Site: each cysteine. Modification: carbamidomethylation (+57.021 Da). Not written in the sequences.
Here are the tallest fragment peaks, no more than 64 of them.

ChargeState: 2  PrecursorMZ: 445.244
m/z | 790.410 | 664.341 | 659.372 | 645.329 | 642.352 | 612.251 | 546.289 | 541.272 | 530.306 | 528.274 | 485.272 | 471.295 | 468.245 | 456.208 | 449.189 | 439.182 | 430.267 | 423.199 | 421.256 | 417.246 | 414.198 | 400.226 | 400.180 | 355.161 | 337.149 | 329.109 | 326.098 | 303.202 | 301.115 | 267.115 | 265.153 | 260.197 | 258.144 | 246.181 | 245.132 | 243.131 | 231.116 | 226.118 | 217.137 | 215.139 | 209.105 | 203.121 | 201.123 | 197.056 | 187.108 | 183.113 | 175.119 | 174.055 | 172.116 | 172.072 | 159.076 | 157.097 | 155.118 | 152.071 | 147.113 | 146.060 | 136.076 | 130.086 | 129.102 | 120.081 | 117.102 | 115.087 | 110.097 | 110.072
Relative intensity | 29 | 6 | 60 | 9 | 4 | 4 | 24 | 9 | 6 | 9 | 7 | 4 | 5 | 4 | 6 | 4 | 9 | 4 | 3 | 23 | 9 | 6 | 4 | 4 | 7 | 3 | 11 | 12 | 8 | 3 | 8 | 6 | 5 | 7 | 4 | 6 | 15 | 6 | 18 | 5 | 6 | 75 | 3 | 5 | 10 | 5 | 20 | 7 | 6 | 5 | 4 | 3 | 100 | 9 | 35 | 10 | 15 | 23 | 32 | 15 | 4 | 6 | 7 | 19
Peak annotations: 147.113 is y1; 246.181 is y2; 303.202 is y3; 417.246 is y4; 546.289 is y5; 659.372 is y6; 790.410 is y7; 231.116 is b2; 129.102 is y1-18; 130.086 is y1-17; 528.274 is y5-18; 203.121 is a2; 157.097 is internal GV; 172.072 is internal NG; 215.139 is internal IE-28; 217.137 is internal MI-28; 243.131 is internal IE; 245.132 is internal MI; 301.115 is internal ENG; 400.180 is internal ENGV; 414.198 is internal IENG
Candidates, best first:
1) VMIENGVK, 0.99
PTMs: none
Monoisotopic mass: 888.4739 Da
Explained intensity: 51%
Bond coverage: 7 of 7
Order not fixed by the main ion series: none

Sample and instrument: The study's record names Spodoptera frugiperda and Trichoplusia ni. Conditions of this sample: strain: Sf21; material: cells; extract: tryptic peptides, high pH reversed-phase prefractionated; method: MaxQuant Andromeda peak list, HCD FTMS. Protein digestion was performed with trypsin. Processing: isotope clusters collapsed and converted to charge 1; other peaks left as measured.